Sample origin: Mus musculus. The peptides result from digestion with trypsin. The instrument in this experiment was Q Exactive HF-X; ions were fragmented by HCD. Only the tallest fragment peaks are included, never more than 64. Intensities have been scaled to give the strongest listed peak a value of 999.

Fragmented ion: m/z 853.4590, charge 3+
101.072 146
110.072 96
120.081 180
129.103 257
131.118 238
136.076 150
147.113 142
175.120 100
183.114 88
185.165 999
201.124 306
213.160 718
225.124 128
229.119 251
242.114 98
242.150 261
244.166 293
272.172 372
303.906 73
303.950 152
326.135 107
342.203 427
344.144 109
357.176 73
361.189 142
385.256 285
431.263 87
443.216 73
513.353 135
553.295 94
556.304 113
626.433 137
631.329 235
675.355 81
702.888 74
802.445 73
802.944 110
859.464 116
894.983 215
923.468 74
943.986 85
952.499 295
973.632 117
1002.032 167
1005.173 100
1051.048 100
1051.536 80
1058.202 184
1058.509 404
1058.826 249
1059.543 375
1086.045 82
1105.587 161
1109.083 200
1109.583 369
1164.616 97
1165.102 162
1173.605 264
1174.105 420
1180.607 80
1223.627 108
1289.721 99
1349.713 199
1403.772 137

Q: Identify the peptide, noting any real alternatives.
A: IVEVDVDANSLNSNDTFVLKLPR
Confidence in the match: 90%

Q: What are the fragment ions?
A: imm. F = 120.08 | y1 = 175.12 | internal SL-H2O = 183.11 | a2 = 185.17 | internal SL = 201.12 | b2 = 213.16 | internal VE = 229.12 | y2 = 272.17 | internal EVD-H2O = 326.14 | b3 = 342.20 | internal EVD = 344.14 | y3 = 385.26 | internal VEVD = 443.22 | y4 = 513.35 | b5 = 556.30 | y5 = 626.43 | y14 2+ = 802.45 | y14 2+ M+1 = 802.94 | y15 2+ = 859.46 | y16 2+ = 894.98 | y17-NH3 2+ = 943.99 | y17 2+ = 952.50 | y8 = 973.63 | y18 2+ = 1002.03 | y19 2+ = 1059.54 | y20 2+ = 1109.08 | y20 2+ M+1 = 1109.58 | y21-NH3 2+ = 1165.10 | y21 2+ = 1173.61 | y21 2+ M+1 = 1174.11 | y11 = 1289.72 | y12 = 1403.77